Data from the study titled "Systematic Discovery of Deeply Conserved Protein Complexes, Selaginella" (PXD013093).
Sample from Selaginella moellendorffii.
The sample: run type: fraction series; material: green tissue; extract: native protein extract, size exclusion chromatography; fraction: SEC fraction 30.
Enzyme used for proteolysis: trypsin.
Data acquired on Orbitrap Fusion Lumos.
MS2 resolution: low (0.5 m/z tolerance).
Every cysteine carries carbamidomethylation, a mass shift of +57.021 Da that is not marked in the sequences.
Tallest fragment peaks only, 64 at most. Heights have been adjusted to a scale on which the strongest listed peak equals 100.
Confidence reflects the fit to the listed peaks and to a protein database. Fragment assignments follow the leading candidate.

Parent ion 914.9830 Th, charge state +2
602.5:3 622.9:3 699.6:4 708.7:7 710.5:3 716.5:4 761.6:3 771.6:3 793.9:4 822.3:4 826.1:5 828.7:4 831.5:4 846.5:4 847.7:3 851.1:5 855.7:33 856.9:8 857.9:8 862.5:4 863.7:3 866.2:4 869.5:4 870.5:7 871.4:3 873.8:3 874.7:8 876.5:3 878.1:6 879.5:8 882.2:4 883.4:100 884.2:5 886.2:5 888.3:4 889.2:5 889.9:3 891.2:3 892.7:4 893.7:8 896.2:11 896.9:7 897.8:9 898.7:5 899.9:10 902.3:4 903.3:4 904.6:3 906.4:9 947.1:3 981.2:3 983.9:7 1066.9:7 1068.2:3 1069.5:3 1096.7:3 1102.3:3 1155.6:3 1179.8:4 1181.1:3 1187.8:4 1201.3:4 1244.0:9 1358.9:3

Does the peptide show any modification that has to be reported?
Yes. On the peptide: oxidation on M7.

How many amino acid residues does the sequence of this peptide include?
Length: 16 residues.

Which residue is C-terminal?
Arginine, R.

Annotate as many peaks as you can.
602.5 (y5) | 855.7 (y8) | 983.9 (y9) | 1244.0 (y11) | 1358.9 (y12) | 699.6 (b6) | 846.5 (b7) | 828.7 (b7-H2O) | 906.4 (precursor-H2O++)

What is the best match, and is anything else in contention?
NEQVDLM[Oxidation]KPGVTVNLR
Certainty: 99%

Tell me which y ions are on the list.
y5, y8, y9, y11 and y12.

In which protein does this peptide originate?
Single-stranded DNA binding protein Ssb-like OB fold domain-containing protein (SELMODRAFT_271333, D8S5Z5), residues 69 to 84.

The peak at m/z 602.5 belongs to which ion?
m/z 602.5, ion y5, the last 5 residues (TVNLR), charge 1+.